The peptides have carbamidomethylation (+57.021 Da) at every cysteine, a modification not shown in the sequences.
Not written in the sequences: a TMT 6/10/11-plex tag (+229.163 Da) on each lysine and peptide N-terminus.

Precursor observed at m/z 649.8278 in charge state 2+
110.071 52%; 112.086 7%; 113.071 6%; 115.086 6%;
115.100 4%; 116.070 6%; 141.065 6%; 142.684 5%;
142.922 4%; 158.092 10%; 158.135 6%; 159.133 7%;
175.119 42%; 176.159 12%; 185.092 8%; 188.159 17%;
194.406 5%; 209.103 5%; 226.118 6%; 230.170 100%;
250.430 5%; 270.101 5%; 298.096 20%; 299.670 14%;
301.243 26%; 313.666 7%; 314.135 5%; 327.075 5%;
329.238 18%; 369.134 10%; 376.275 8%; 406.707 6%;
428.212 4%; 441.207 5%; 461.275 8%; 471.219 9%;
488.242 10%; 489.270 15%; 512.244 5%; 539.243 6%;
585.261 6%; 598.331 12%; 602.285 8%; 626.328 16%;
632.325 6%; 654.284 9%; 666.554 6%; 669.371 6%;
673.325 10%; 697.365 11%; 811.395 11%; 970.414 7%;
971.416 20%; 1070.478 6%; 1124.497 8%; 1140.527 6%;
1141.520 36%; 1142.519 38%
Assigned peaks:
* 175.119 = y1
* 488.242 = y4
* 602.285 = y5
* 673.325 = y6
* 970.414 = y8
* 329.238 = b1
* 489.270 = b2
* 626.328 = b3
* 697.365 = b4
* 158.092 = y1-17
* 471.219 = y4-17
* 585.261 = y5-17
* 301.243 = a1
* 461.275 = a2
* 598.331 = a3
* 669.371 = a4
* 314.135 = internal PSE
* 369.134 = internal CHA
* 110.071 = immonium H
* 112.086 = immonium R-17
* 230.170 = whole tag
Best hit: VCHANPSER
Conf.: secure
Alternatives: n/a
Modified residues: only the fixed ones
Elemental formula: C50[13C]4H88N17[15N]O17S
Precursor error: +0.8 ppm
Share of listed intensity explained: 53%
Bonds covered: 6 of 8
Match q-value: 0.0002
Neutral mass: 1297.641 Da
Order not shown by the fragments: P6-E8

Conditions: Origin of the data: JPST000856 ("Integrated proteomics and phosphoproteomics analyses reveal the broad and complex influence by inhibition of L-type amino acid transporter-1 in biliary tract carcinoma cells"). In terms of species, the sample is from Homo sapiens. The proteins were cleaved with trypsin. Run on Q Exactive.